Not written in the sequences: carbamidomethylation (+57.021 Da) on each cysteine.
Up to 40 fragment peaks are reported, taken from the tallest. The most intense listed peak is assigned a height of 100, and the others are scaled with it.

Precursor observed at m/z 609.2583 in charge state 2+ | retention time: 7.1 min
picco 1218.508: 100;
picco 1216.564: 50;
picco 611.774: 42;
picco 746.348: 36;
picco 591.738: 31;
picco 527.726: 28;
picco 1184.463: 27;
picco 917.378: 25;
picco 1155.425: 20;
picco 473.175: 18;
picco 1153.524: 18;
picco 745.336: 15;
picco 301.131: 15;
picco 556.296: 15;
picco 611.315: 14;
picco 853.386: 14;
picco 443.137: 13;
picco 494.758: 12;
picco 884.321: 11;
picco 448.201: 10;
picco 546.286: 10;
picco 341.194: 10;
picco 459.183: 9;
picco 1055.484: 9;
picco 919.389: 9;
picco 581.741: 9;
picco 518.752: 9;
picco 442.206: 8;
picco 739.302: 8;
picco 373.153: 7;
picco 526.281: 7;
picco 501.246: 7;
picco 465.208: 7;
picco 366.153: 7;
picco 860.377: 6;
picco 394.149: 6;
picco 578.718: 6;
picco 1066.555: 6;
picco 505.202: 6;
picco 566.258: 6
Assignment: YHGDPM[+15.9949]PCPK (very strong, 99%)
Elemental formula: C52H76N14O16S2
Calculated monoisotopic mass: 1216.5005 Da
Mass error: +1.3 ppm
Explained intensity: 19%
Bonds covered: 5 of 9
Precursor neutral mass: 1216.502 Da
Peak labels: 301.131 b2; 473.175 b4; 501.246 y4; 527.726 y9++; 745.336 y6; 853.386 y8-CH4SO; 860.377 y7; 917.378 y8

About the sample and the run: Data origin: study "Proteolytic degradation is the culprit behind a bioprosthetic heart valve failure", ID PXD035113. Sample: Homo sapiens. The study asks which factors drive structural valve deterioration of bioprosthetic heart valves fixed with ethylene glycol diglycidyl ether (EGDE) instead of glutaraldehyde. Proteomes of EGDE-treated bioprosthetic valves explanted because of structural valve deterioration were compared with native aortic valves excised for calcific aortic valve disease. Leaflet tissue homogenised in T-PER with protease inhibitors, acetone precipitation, urea, DTT/iodoacetamide, trypsin digestion, C18 ZipTip desalting; nanoUHPLC C18 (Bruker Fifteen column), timsTOF Pro DDA-PASEF, positive mode. Protease used: trypsin.